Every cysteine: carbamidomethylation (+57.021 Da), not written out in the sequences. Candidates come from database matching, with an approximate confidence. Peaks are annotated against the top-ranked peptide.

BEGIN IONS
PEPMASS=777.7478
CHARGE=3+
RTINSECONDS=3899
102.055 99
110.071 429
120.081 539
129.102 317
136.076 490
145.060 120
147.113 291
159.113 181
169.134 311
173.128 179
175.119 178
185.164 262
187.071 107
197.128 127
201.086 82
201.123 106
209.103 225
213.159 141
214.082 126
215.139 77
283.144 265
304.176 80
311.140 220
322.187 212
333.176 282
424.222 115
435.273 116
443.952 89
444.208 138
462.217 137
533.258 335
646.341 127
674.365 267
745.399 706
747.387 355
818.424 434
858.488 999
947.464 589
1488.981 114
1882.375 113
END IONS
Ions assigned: imm(E) 102.06 | imm(H) 110.07 | imm(F) 120.08 | y1-H2O 129.10 | imm(Y) 136.08 | SG internal 145.06 | y1 147.11 | PV-CO internal 169.13 | EG internal 187.07 | PV internal 197.13 | EA internal 201.09 | HA internal 209.10 | TL internal 215.14 | a2 283.14 | b2 311.14 | IHA internal 322.19 | y3 333.18 | b3 424.22 | IIHA internal 435.27 | y4-H2O 444.21 | y4 462.22 | y5 533.26 | y6 646.34 | b5 674.37 | b6 745.40 | y7 747.39 | y8 818.42 | b7 858.49 | y9 947.46
Possible identities:
- FYIIHALPVSGSVEATLAEGEK 99%
Molecular formula: C107H167N25O33
Bond coverage: 13 of 21
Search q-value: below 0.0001
Order taken from the database: F1-Y2, I4-H5, P8-V13, G20-E21

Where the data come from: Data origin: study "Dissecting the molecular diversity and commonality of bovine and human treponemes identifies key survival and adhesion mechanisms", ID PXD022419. Sample details: material: cell pellet. The enzyme used for digestion was trypsin. The measurements were made on Q Exactive.